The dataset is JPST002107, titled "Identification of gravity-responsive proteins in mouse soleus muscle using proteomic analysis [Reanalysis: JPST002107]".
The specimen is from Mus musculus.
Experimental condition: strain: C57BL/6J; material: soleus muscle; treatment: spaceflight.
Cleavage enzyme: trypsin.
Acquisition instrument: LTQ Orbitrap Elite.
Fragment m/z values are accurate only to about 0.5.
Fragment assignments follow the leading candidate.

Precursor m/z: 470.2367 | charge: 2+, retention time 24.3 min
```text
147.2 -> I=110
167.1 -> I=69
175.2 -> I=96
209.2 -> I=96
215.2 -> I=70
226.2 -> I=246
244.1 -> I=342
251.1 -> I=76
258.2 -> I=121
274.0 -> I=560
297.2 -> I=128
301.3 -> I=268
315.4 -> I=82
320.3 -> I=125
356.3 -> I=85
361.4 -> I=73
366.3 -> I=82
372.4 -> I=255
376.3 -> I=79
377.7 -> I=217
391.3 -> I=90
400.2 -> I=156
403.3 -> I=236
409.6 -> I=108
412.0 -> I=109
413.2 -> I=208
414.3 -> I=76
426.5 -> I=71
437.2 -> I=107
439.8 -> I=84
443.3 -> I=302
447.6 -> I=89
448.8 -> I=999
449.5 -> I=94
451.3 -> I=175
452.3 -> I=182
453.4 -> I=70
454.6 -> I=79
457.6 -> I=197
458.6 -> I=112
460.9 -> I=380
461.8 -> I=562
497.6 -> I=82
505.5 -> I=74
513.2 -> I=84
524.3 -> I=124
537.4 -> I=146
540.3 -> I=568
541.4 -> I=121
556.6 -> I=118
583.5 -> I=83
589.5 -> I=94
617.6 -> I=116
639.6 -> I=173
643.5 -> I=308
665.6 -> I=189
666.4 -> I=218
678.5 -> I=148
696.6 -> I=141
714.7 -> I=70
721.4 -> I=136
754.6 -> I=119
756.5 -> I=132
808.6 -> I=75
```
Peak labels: y1 = 175.2; y2 = 274.0; y3 = 403.3; y4 = 540.3; y5 = 639.6; y5^2 = 320.3; y6 = 754.6; b3 = 301.3; b4 = 400.2; b5 = 537.4; b6 = 666.4; y7-17 = 808.6; precursor-18^2 = 460.9; y4 M+1 = 541.4
Suggested sequence: [Carbamyl]-AADVHEVR (90%)
Molecular formula: C38H62N14O14; Calculated mass: 938.4570 Da; Intensity explained: 29%; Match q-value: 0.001; Taxon: Mus musculus; Measured neutral mass: 938.459 Da; Stretches of unproven order: A1-A2